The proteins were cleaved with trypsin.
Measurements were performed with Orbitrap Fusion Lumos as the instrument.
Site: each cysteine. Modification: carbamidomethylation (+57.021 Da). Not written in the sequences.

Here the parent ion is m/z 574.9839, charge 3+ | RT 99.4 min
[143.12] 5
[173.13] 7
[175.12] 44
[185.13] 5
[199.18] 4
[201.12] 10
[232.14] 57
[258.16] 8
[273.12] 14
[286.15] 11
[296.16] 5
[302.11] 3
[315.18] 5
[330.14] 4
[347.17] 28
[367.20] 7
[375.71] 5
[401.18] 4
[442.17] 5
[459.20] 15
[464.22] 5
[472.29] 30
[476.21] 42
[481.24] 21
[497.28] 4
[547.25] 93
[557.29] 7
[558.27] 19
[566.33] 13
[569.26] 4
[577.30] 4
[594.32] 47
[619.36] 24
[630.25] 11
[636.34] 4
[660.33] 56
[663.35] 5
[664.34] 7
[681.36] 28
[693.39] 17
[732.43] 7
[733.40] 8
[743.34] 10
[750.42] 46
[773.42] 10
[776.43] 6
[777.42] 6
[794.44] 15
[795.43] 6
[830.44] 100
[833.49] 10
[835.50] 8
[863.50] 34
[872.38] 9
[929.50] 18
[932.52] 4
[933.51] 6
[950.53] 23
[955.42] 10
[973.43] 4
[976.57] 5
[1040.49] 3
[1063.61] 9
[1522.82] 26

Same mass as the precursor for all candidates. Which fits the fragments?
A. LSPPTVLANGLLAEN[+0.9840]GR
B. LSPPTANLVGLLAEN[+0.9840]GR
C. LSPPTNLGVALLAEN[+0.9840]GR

B fits best. Matched fragment ions of the b and y series: 12 for A, 15 for B and 11 for C.

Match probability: 0.99
Fragment annotation: 173.13 (a2), 175.12 (y1), 185.13 (int. LA), 201.12 (b2), 232.14 (y2), 296.16 (int. PPT), 330.14 (y3-NH3), 347.17 (y3), 367.20 (int. PPTA), 476.21 (y4), 481.24 (int. PPTAN), 547.25 (y5), 594.32 (int. PPTANL), 660.33 (y6), 663.35 (b7-H2O), 664.34 (b7-NH3), 681.36 (b7), 773.42 (y7), 776.43 (b8-H2O), 777.42 (b8-NH3), 794.44 (b8), 830.44 (y8), 929.50 (y9), 932.52 (b10-H2O), 933.51 (b10-NH3), 950.53 (b10), 1063.61 (b11), 1522.82 (y15)